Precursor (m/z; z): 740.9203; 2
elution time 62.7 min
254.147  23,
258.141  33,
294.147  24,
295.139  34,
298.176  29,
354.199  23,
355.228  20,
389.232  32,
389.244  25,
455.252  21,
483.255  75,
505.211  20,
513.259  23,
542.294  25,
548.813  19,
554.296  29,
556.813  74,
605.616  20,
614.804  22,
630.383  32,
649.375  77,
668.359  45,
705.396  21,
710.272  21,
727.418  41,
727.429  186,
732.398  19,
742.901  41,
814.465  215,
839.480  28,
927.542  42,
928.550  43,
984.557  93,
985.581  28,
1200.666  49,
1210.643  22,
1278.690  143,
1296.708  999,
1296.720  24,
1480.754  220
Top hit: ALPSQGLSPAAVLEK, 99%
Mods: none | Chemical formula: C66H113N17O21 | Theoretical neutral mass: 1479.8297 Da | Precursor error: -2.5 ppm | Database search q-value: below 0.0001 | Source protein: sphinganine-1-phosphate aldolase (SGPL1, A0A3Q1LM94) | Protein positions: 145-159 | Protein's organism: Bos taurus | Measured neutral mass: 1479.826 Da
Matched peaks:
| m/z | ion |
|---|---|
| 389.24 | y3 +LEK |
| 630.38 | y6 +AAV |
| 727.43 | y7 +P |
| 814.47 | y8 +S |
| 927.54 | y9 +L |
| 984.56 | y10 +G |
| 556.81 | y11++ +Q |
| 1296.72 | y13 +PS |
| 705.40 | y14++ +L |
| 554.30 | b6 |
| 258.14 | y2-H2O |
| 1278.69 | y13-H2O |
| 649.38 | b7-H2O |
| 732.40 | parent-NH3++ |
| 298.18 | LPS internal |
| 483.26 | PSQGL internal |
| 928.55 | y9 13C |

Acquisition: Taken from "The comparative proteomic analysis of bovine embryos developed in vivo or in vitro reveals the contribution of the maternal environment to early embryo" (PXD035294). Derived from Bos taurus. Proteolytic enzyme: trypsin. Instrument: timsTOF.